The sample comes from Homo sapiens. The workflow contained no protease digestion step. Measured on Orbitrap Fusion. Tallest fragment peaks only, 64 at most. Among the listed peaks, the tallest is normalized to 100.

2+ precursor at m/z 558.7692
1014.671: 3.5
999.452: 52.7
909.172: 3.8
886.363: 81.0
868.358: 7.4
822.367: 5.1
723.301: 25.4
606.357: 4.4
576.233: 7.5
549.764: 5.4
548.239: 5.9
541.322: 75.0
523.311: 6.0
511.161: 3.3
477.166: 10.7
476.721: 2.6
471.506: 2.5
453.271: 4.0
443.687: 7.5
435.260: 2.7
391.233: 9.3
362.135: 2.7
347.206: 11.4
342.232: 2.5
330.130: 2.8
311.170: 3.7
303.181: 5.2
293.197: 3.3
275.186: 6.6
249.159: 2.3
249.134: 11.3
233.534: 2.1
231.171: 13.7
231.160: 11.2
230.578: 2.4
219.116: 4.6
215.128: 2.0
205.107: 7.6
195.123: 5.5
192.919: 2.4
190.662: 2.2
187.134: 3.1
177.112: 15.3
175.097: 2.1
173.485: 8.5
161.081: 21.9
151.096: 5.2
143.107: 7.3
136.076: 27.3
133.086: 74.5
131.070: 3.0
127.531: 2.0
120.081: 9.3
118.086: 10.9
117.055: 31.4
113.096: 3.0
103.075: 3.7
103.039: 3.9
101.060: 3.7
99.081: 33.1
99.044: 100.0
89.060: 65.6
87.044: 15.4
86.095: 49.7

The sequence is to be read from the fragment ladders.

The precursor has m/z 558.7692 and charge 2+, which gives a neutral mass of 1115.524 Da.

Series: b; read from: N-terminus; start: a proton (1.007):
b ion 362.135: +361.128 = a gap that this step does not resolve
b ion 477.166: +115.031 = D
b ion 576.233: +99.067 = V
b ion 723.301: +147.068 = F
b ion 886.363: +163.062 = Y
b ion 999.452: +113.089 = L/I
Final b -> MH+ less water: 99.07 = V

Partial sequence: [gap 361.128]DVFYLV. L is written for L/I.

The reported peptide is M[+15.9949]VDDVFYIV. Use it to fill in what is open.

361.128: M[+15.9949]VD, 361.131 by calculation
The peptide's calculated mass is 1115.521 Da.

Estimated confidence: high, 99%
Marked peaks: 86.10 imm L/I | 118.09 y1 | 120.08 imm F | 136.08 imm Y | 219.12 a2 | 231.17 y2 | 330.13 internal VDD | 362.14 b3 | 477.17 b4 | 548.24 a5 | 549.76 parent-H2O^2+ | 576.23 b5 | 723.30 b6 | 822.37 b7-CH4SO | 868.36 b7-H2O | 886.36 b7 | 999.45 b8